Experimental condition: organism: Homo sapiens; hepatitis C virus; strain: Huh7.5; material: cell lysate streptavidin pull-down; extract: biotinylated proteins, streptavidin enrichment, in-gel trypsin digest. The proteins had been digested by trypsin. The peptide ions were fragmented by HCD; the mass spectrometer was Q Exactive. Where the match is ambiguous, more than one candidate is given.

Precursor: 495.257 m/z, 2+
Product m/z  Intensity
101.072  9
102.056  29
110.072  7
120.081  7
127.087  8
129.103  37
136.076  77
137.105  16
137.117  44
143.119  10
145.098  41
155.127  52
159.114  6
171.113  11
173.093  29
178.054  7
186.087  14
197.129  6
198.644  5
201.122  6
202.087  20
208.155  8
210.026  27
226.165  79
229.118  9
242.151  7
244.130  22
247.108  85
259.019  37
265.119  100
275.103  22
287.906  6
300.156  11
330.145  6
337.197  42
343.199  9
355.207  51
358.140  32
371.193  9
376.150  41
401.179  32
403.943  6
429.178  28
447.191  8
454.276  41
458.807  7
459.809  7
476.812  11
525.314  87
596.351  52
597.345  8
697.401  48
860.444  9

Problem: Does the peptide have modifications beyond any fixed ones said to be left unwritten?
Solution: Yes, the peptide is modified: a heavy SILAC label on K9.

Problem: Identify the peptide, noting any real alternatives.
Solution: EYTAAVEAK[+8.0142] - 99%

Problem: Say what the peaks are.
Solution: 265.119 a2, 525.314 y5, 226.165 y2, 136.076 imm. Y, 155.127 y1, 596.351 y6, 355.207 y3, 697.401 y7, 137.117 y1-H2O, 337.197 y3-H2O, 454.276 y4, 376.150 b3-H2O, 145.098 int TA-CO, 102.056 a1, 173.093 int TA, 275.103 b2-H2O, 244.130 int TAA, 300.156 int AVE, 171.113 int AV, 143.119 int AV-CO, 371.193 int AAVE, 343.199 int TAAV, 229.118 int VE, 447.191 b4-H2O, 208.155 y2-H2O, 242.151 int AAV, 201.122 int VE-CO

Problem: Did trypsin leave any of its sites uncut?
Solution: Missed cleavages: none.